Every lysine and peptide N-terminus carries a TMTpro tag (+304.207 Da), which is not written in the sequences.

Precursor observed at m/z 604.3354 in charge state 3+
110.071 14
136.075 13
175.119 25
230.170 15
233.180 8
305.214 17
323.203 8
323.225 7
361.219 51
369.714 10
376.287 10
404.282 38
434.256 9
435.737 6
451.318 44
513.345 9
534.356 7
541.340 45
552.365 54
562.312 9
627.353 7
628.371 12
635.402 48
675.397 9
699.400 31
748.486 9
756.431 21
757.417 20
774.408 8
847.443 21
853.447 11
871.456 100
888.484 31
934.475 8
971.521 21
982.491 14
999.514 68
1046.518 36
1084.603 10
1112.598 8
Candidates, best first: {"VHSQDQIM[Oxidation]TK": "99%"}
PTMs: oxidation on M8 | Chemical formula: C65[13C]14H133N17[15N]4O24S | Matched intensity: 67% | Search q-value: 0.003 | Neutral mass: 1809.984 Da | Termini: one end was not made by the enzyme | Order taken from the database: none
Assigned peaks: immonium H (110.071); intact tag (305.214); b4-H2O++ (369.714); a1+ (376.287); b1+ (404.282); y1+ (451.318); a2+ (513.345); y2-H2O+ (534.356); b2+ (541.340); y2+ (552.365); b3+ (628.371); y3-CH4SO+ (635.402); y3+ (699.400); y4-CH4SO+ (748.486); b4+ (756.431); b5-H2O+ (853.447); b5+ (871.456); a6+ (971.521); b6-NH3+ (982.491); b6+ (999.514); a7+ (1084.603); b7+ (1112.598)

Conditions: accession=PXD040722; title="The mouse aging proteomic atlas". Sample origin: Mus musculus. Conditions of this sample: strain: C57BL/6J; genotype: wild type; mixed in run: ages 6, 15, 24 and 30 months. The proteins had been digested by trypsin. MS used: Orbitrap Fusion Lumos.